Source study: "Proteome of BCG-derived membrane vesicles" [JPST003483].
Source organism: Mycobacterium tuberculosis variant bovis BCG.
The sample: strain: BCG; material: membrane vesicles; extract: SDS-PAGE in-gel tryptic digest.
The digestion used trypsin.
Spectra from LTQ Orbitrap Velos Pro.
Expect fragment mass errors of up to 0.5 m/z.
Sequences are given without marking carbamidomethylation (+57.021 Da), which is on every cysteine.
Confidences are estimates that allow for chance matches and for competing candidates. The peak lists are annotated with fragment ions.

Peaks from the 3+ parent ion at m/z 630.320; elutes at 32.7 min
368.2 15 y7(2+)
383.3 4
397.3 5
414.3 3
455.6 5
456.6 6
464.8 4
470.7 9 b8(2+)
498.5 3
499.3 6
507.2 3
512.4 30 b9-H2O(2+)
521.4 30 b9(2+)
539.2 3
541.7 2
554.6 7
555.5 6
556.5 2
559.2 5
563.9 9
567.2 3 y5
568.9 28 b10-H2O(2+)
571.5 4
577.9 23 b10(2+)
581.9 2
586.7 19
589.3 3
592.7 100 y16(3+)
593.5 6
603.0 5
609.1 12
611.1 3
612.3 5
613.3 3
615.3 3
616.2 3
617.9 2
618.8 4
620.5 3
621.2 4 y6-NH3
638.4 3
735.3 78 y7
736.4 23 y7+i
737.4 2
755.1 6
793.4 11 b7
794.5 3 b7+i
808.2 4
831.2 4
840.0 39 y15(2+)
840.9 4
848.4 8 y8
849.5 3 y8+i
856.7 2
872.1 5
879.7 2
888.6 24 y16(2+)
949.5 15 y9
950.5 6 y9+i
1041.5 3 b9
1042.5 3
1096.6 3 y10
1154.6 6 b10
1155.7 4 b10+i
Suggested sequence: LPGIM[Oxidation]QHFTIPASAFDK
Estimated probability: 0.90
Elemental formula: C87H133N21O24S
Calculated monoisotopic mass: 1887.9553 Da
Explained intensity: 72%
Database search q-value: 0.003
Source protein: Glutamine synthetase (glnA1, P9WN39)
Residues: 28-44
Protein's organism: Mycobacterium tuberculosis
Measured neutral mass: 1887.938 Da
Termini: one end was not made by the enzyme
Order not fixed by the main ion series: G3-H7, P11-A12, S13-K17